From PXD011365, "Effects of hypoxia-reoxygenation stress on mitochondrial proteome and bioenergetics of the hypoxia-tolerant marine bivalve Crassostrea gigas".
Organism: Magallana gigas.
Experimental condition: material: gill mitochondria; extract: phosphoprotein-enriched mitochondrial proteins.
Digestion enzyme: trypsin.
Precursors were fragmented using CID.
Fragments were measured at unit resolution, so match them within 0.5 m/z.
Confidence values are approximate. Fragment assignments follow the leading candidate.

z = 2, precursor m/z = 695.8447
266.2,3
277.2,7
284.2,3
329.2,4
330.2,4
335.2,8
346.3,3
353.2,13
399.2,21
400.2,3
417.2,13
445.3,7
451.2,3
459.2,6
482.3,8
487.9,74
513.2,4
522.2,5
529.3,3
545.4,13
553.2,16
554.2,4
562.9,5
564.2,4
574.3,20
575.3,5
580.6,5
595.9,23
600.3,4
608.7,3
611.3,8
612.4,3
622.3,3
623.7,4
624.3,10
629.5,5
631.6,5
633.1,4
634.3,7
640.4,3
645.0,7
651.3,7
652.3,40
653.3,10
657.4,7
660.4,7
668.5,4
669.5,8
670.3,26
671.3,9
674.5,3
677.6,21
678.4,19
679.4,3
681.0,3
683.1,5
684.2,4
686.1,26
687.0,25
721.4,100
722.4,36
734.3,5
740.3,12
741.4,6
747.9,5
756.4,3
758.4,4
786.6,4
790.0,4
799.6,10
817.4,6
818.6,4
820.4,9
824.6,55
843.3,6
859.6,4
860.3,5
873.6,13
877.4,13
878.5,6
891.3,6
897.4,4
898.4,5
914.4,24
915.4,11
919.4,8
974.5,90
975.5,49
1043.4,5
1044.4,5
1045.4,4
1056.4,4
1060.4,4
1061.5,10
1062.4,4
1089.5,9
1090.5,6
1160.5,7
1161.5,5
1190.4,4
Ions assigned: 721.4: y6+ | 974.5: y9+ | 487.9: y9++ | 975.5: y9+ isotope | 652.3: b7-H2O+ | 722.4: y6+ isotope | 670.3: b7+ | 399.2: b4-H2O+ | 574.3: y5+ | 553.2: b6-H2O+ | 877.4: y8+ | 545.4: y10++ | 417.2: b4+ | 653.3: b7-H2O+ isotope | 1089.5: y10+ | 820.4: y7+ | 671.3: b7+ isotope | 445.3: y4+ | 1160.5: y11+ | 878.5: y8+ isotope | 1090.5: y10+ isotope | 817.4: b8+ | 1161.5: y11+ isotope | 575.3: y5+ isotope | 554.2: b6-H2O+ isotope | 346.3: y3+ | 400.2: b4-H2O+ isotope
Shortlist:
1) ETADPGVFEVQAK (confidence 99%)
Calculated mass: 1389.6776 Da; Precursor mass error: -2.0 ppm; Explained intensity: 52%; Neutral mass: 1389.675 Da